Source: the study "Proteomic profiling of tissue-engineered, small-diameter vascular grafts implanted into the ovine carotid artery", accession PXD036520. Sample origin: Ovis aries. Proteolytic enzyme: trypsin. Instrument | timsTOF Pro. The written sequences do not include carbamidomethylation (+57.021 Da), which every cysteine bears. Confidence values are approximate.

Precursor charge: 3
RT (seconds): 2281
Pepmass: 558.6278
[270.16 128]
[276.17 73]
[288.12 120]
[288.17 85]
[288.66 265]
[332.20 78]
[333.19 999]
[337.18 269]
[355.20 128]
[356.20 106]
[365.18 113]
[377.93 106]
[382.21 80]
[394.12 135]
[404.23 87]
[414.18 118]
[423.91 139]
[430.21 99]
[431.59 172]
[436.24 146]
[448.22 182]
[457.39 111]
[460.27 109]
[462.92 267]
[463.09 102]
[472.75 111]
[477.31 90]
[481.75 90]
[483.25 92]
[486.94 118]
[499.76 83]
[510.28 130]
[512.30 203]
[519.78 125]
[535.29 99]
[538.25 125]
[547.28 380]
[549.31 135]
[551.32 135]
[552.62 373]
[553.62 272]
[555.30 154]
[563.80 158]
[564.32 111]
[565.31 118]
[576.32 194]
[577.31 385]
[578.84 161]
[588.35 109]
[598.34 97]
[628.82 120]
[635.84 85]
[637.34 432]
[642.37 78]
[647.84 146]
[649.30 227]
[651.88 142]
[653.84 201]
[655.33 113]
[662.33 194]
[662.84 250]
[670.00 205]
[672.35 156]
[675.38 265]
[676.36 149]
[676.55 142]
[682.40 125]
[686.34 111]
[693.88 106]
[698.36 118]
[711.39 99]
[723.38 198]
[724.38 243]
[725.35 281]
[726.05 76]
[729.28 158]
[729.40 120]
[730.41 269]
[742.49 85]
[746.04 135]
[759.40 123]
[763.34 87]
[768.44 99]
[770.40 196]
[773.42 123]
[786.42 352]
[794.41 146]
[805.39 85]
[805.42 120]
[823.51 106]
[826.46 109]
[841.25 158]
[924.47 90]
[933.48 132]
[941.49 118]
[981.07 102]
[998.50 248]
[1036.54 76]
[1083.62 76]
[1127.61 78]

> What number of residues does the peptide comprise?
13 residues.

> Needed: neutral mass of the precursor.
1672.862 Da. Working: subtract the proton mass 1.00728 from the m/z, then multiply by 3.

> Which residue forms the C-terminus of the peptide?
Lysine, written K.

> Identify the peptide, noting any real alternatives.
ESAIFKQFFKDWK
Posterior probability: 0.99

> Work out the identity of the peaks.
b3 at 288.12, y4^2 at 288.66, int. AIF at 332.20, y2 at 333.19, int. FKQ at 404.23, y3-18 at 430.21, y3 at 448.22, y7^2 at 499.76, p-18^3 at 552.62, y8-17^2 at 555.30, y8^2 at 563.80, y4 at 576.32, y9-17^2 at 628.82, y9^2 at 637.34, b11-17^2 at 662.84, b6 at 676.36, y10^2 at 693.88, y5 at 723.38, y11^2 at 729.40, b7-18 at 786.42, b8-18 at 933.48, y7 at 998.50